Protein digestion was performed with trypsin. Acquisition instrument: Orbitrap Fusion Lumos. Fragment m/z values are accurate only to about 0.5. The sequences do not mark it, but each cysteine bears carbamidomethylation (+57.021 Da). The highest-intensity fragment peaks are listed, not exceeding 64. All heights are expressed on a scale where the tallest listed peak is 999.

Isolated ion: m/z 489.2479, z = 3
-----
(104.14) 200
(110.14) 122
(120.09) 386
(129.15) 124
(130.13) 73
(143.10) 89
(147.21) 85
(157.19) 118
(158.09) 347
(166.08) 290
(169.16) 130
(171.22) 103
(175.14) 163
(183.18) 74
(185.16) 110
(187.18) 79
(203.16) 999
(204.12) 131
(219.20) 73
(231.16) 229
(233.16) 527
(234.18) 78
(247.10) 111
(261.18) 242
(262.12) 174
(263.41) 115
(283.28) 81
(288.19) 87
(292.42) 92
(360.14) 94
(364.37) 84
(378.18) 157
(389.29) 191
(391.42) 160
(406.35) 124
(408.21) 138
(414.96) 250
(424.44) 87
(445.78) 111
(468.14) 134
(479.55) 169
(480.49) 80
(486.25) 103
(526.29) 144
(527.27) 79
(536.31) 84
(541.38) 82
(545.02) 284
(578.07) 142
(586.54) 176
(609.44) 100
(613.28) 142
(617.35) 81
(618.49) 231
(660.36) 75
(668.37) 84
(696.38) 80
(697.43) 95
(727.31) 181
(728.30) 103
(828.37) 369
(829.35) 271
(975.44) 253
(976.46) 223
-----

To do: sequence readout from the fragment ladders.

The neutral mass is 1464.722 Da for the 3+ precursor at m/z 489.2479.

y ladder, read from the C-terminal end, beginning with water plus a proton (19.018):
y1 175.14: +156.12 = R
y2 288.19: +113.05 = L/I
y3 389.29: +101.10 = T
y4 526.29: +137.00 = H
y5 613.28: +86.99 = S
y6 727.31: +114.03 = N
y7 828.37: +101.06 = T
y8 975.44: +147.07 = F
From the end of the y ladder to the whole peptide (MH+): 490.29 = a gap of unknown composition

b ladder (N-terminus first), start = proton (1.007):
b2 231.16: +230.15 = a gap that may be D + D, or E + T, or M + V (this step gives no order)
b3 378.18: +147.02 = a gap consistent with F, or M(+15.99)

Across the two ladders, b 378.18 to the complement of y 975.44: 113.12 = L/I

The steps fix [230.15 Da][147.02 Da]LFTNSHTLR, where a mass stands for residues that they leave open. Read L as L or I.

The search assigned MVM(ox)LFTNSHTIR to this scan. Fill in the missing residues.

230.15 Da is MV, whose residues add up to 230.109.
147.02 Da is M(ox), whose residues add up to 147.035.
Calculated mass 1464.722 Da; observed 1464.722 Da.

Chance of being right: 85%
Other candidates: M(ox)VMLFTNSHTIR (10%)
Peak labels for the leading candidate:
a2: 203.16
imm F: 120.09
y7: 828.37
y1-NH3: 158.09
y9++: 545.02
y8: 975.44
y7++: 414.96
y10++: 618.49
b2: 231.16
y3: 389.29
y6: 727.31
y1: 175.14
b3: 378.18
y4: 526.29
y5: 613.28
imm H: 110.14
y6 13C: 728.30
b3-H2O: 360.14
y2: 288.19
y6++: 364.37